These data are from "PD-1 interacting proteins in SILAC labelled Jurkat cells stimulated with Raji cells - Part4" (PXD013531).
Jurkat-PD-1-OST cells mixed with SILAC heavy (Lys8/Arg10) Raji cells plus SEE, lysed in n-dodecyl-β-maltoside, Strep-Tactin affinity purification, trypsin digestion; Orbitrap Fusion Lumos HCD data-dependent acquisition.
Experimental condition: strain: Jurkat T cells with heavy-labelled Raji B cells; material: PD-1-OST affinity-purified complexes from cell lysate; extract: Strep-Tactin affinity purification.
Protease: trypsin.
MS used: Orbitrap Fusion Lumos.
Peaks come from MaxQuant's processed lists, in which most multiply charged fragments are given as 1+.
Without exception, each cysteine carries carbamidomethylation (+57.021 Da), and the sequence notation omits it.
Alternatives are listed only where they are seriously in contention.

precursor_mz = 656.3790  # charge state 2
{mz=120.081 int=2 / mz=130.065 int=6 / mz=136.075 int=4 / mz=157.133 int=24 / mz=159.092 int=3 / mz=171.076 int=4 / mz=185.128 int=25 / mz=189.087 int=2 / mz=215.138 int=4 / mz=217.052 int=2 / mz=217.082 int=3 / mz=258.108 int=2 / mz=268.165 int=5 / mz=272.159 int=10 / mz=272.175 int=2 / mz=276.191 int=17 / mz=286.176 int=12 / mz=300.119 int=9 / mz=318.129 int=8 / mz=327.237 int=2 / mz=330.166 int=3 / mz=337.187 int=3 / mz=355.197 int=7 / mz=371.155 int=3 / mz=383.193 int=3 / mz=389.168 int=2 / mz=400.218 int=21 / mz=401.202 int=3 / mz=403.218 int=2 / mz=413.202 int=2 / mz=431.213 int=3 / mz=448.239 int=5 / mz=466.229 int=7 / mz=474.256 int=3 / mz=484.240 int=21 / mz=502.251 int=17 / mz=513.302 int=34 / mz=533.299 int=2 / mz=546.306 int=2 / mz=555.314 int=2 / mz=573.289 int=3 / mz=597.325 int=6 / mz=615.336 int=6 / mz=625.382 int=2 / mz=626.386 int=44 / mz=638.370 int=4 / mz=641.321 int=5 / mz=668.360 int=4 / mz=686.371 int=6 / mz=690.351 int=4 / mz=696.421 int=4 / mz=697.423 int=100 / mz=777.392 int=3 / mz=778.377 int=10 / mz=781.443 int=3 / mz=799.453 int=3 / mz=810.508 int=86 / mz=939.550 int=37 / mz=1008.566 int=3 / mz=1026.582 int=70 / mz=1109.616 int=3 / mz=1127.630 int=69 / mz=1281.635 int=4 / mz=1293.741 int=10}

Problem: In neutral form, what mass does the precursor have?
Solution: Subtract 1.00728 from the m/z and multiply the result by 2: 1310.743 Da.

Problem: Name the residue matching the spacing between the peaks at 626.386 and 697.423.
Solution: Delta = 71.037; match: alanine (A) (residue mass 71.037).

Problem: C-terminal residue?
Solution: That is arginine (R).

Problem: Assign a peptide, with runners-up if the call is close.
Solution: ALTSEIALLQSR(+10)
Reliability: near certain, 99%
Other contenders: none in contention

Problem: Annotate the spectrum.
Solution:
697.423	y6
810.508	y7
1026.582	y9
1127.630	b11
626.386	y5
939.550	y8
513.302	y4
185.128	b2
157.133	a2
400.218	y3
484.240	b5-H2O
502.251	b5
286.176	b3
272.159	y2
300.119	int TSE-H2O
318.129	int TSE
355.197	b4-H2O
615.336	b6
597.325	b6-H2O
686.371	b7
268.165	b3-H2O
171.076	int TS-H2O
668.360	b7-H2O
215.138	int LT
431.213	int LTSE
383.193	y3-NH3
1109.616	b11-H2O
330.166	int SEI
474.256	a5
781.443	b8-H2O
217.082	int SE
401.202	int SEIA
1008.566	y9-H2O
799.453	b8
189.087	int TS
555.314	y10-H2O²⁺

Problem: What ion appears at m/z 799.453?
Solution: Ion b8 is the peak at m/z 799.453: the first 8 residues (ALTSEIAL), charge 1+.

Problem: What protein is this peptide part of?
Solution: Dolichyl-diphosphooligosaccharide--protein glycosyltransferase subunit 1 (RPN1, P04843), residues 525 to 536.

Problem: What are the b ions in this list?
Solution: b2, b3, b5, b6, b7, b8 and b11.

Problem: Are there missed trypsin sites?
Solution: None.